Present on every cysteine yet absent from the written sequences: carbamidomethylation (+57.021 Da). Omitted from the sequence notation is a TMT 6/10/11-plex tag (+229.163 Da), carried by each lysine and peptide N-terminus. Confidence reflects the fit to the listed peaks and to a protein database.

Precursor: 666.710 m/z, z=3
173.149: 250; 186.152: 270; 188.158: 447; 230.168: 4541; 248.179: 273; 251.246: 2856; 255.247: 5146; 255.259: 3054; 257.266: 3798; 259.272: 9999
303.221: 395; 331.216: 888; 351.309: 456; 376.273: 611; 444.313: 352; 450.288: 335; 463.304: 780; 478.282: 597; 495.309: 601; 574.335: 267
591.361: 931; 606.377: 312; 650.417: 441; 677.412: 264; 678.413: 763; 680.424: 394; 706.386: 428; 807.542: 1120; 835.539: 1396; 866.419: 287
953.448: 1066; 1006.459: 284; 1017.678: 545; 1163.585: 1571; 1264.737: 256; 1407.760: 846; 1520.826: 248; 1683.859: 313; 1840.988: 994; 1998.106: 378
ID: TFKPISCDQSK (prob. 99%)
Share of listed intensity explained: 34% | Bonds covered: 9 of 10 | Protein: Ribonuclease T2 (MGAL_10B012885, A0A8B6GFK3) | Observed mass: 1997.108 Da
Assignments: 230.17 = tag ion | 303.22 = a1 | 331.22 = b1 | 376.27 = y1 | 450.29 = a2 | 463.30 = y2 | 478.28 = b2 | 574.34 = y3-NH3 | 591.36 = y3 | 706.39 = y4 | 807.54 = a3 | 835.54 = b3 | 866.42 = y5 | 953.45 = y6 | 1163.59 = y8 | 1407.76 = b8 | 1520.83 = y9 | 1998.11 = p

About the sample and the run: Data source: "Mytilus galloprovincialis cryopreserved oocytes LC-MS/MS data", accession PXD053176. The sample was obtained from Mytilus galloprovincialis. Experimental condition: material: oocytes; multiplexed conditions: seawater control, DMSO 1.5 M, ethylene glycol 1.5 M, each cryoprotectant with flash freezing or monitored slow freezing; fraction: 7. Proteolysis was carried out with trypsin. The experiment used LTQ Orbitrap Elite as its mass spectrometer.